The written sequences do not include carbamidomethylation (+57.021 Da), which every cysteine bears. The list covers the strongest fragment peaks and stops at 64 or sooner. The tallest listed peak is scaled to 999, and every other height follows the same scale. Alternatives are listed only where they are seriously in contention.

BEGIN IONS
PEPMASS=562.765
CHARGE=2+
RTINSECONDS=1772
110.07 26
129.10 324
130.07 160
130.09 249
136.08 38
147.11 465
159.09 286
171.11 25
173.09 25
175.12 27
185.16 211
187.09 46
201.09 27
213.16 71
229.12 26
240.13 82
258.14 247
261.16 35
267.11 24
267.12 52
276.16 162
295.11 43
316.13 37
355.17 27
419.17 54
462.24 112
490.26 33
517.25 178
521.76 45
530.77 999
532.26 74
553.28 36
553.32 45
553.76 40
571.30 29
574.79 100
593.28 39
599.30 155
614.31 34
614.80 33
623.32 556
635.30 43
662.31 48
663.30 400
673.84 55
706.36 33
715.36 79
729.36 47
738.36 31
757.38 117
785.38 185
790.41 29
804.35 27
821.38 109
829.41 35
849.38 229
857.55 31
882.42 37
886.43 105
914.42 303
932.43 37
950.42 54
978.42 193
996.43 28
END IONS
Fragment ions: 147.11: y1 | 276.16: y2 | 462.24: y3 | 593.28: y4 | 706.36: y5 | 821.38: y6 | 419.17: b3 | 532.26: b4 | 663.30: b5 | 849.38: b6 | 978.42: b7 | 129.10: y1-H2O | 130.09: y1-NH3 | 258.14: y2-H2O | 804.35: y6-NH3 | 355.17: b3-CH4SO | 599.30: b5-CH4SO | 785.38: b6-CH4SO | 914.42: b7-CH4SO | 635.30: a5 | 950.42: a7 | 530.77: precursor-CH4SO²⁺ | 553.76: precursor-H2O²⁺ | 159.09: imm. W
Top hit: M[Oxidation]RDIMWEK
Assignment confidence: 0.99
Modified residues: oxidation on M1 | Chemical formula: C48H77N13O14S2 | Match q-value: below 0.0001 | Source protein: Fumarate reductase flavoprotein subunit (frdA, A0AA86AJI6) | Precursor neutral mass: 1123.515 Da | Residues the ladder does not order: M1-R2
Probable second peptide in the scan: IVETPPNFKGDTQGGK (3+), giving 213.16: b2 | 261.16: y3 | 490.26: y5 | 662.31: y7 | 790.41: y8

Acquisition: Organisms in this study: Sulfurospirillum multivorans and Sulfurospirillum cavolei NBRC 109482. The sample: material: cells; extract: crude extract, short SDS gel cleanup. Enzyme: trypsin. Mass spectrometer: Orbitrap Fusion. Fragmentation method: HCD.